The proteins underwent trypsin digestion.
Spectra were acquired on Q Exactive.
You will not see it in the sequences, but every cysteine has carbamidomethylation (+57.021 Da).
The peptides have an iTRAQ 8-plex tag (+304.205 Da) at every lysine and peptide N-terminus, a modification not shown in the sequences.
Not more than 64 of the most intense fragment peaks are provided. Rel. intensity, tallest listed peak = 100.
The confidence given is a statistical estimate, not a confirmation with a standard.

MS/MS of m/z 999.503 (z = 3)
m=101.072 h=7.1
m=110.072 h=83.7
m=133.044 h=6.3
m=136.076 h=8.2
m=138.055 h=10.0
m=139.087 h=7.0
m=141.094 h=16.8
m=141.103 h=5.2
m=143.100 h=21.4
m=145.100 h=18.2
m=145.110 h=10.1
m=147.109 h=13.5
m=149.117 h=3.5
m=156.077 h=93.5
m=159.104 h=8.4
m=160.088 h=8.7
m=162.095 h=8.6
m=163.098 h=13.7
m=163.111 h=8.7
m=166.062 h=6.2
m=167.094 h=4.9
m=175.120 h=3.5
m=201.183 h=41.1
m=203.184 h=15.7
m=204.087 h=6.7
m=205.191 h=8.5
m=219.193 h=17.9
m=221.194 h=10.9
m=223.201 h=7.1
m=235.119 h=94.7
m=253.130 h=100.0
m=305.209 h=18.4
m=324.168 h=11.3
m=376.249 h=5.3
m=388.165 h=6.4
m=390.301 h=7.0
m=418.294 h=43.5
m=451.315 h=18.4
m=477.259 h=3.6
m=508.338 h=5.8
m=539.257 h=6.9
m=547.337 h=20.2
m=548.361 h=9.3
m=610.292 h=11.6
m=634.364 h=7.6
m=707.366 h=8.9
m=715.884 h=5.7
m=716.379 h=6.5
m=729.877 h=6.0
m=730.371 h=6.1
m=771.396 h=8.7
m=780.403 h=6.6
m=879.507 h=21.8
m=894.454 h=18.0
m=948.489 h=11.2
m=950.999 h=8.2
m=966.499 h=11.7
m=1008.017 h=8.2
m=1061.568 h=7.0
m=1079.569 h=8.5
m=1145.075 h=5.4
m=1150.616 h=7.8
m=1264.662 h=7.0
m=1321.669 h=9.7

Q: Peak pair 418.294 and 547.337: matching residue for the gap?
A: The gap is 129.043, which matches glutamate (E), residue mass 129.043.

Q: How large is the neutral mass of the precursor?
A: (m/z − 1.00728) × 3 = 2995.487 Da.

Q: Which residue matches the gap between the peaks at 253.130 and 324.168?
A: The step is 71.038; alanine (A) has residue mass 71.037 and matches it.

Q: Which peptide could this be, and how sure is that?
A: IESSSASLANGHTLDLNCLVASQAPH
Certainty: confident

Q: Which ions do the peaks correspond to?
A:
mz,ion
101.072,imm(Q)
110.072,imm(H)
133.044,imm(C(cam))
156.077,y1
235.119,y2-H2O
253.130,y2
305.209,intact tag
324.168,y3
388.165,internal-LNC
390.301,a1
418.294,b1
539.257,y5
547.337,b2
610.292,y6
634.364,b3
729.877,b12++
771.396,b13-H2O++
780.403,b13++
894.454,b15++
948.489,b7-H2O
950.999,b16++
966.499,b7
1008.017,b17++
1061.568,b8-H2O
1079.569,b8
1150.616,b9
1264.662,b10
1321.669,b11

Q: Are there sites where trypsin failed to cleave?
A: Zero.